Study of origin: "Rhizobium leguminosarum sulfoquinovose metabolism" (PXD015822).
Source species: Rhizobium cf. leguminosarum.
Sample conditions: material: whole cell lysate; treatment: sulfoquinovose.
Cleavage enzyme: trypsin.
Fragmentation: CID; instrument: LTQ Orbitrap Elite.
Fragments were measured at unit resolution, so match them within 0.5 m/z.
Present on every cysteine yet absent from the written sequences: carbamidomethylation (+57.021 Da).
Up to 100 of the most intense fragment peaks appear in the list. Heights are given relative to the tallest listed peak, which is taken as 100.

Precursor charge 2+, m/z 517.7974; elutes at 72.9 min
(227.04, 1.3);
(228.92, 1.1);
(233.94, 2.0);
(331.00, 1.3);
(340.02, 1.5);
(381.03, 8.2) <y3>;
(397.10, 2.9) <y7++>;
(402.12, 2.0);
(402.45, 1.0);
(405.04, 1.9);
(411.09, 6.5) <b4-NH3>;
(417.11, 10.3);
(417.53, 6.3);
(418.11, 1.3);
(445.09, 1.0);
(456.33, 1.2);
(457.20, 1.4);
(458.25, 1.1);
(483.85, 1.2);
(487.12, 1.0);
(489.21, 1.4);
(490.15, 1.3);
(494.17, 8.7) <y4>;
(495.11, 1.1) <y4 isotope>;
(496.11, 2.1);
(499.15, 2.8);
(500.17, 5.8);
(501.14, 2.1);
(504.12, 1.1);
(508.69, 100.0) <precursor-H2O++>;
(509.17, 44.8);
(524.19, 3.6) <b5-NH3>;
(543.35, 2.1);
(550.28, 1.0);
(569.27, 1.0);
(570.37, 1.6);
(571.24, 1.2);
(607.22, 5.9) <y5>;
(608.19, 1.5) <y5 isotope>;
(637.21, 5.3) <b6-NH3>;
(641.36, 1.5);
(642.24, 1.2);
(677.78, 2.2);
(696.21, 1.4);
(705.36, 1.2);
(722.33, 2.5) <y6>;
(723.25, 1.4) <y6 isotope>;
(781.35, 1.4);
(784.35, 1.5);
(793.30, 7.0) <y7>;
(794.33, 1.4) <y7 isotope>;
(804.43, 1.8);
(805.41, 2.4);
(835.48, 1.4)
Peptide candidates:
* QIADLLFSK [98%]
Formula: C48H79N11O14 | Theoretical neutral mass: 1033.5808 Da | Explained intensity: 56% | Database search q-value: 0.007